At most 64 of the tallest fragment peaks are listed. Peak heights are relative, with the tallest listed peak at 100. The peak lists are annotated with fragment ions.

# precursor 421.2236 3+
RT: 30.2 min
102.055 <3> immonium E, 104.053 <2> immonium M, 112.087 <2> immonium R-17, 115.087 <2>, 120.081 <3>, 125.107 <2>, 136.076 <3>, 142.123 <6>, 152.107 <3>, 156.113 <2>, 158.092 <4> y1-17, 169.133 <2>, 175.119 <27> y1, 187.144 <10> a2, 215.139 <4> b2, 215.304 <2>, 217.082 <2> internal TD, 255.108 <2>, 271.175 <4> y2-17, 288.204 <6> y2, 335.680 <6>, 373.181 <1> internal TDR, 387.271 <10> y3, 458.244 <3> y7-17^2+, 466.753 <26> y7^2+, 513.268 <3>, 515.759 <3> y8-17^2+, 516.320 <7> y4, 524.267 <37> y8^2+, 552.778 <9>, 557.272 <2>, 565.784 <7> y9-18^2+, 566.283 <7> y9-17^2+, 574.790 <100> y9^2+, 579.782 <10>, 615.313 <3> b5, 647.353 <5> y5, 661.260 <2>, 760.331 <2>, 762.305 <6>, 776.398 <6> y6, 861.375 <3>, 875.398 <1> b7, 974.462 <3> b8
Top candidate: LTDREMEVLR (0.99)
PTMs: none | Chemical formula: C52H92N16O18S | Theoretical neutral mass: 1260.6496 Da | Precursor mass error: -0.5 ppm | Share of listed intensity explained: 80% | Cleavages seen: 9 of 9 | Protein match: Uncharacterized protein (FRAAL1304, Q0RR57) | Location: 174-183 | Precursor neutral mass: 1260.649 Da | Residues whose order the peaks leave open: none

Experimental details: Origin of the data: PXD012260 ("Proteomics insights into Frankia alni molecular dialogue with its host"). Sample source (organism): Frankia alni ACN14a. The sample: strain: ACN14a. The proteins were cleaved with trypsin. Spectra were acquired on Q Exactive.